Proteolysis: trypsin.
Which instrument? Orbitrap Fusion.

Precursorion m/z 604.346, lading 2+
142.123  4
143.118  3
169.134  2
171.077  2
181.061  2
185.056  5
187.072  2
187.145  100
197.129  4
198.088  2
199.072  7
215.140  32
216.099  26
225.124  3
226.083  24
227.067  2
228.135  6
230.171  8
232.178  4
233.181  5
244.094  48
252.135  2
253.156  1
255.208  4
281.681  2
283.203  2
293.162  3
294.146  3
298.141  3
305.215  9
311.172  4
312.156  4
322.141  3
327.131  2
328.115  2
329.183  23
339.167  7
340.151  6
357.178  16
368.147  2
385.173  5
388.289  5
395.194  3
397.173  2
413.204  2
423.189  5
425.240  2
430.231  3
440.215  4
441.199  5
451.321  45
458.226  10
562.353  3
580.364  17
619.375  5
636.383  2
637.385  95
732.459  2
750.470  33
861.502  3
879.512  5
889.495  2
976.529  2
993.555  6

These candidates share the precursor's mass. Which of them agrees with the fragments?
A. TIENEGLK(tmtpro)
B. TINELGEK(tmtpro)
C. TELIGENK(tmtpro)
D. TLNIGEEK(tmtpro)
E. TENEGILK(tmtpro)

It's B: TINELGEK(tmtpro). b and y ions matched: 5 for A, 9 for B, 1 for C, 6 for D and 1 for E.

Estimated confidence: very high
Ion assignments: 187.07 is int(GE); 187.15 is a(2); 197.13 is b(2)-H2O; 215.14 is b(2); 216.10 is int(NE-CO); 226.08 is int(NE-H2O); 228.14 is int(IN); 244.09 is int(NE); 305.22 is cleaved tag; 311.17 is b(3)-H2O; 312.16 is b(3)-NH3; 329.18 is b(3); 339.17 is int(INE-H2O); 357.18 is int(INE); 430.23 is a(4); 440.22 is b(4)-H2O; 441.20 is b(4)-NH3; 451.32 is y(1); 458.23 is b(4); 562.35 is y(2)-H2O; 580.36 is y(2); 619.38 is y(3)-H2O; 637.39 is y(3); 732.46 is y(4)-H2O; 750.47 is y(4); 861.50 is y(5)-H2O; 879.51 is y(5); 976.53 is y(6)-NH3; 993.56 is y(6)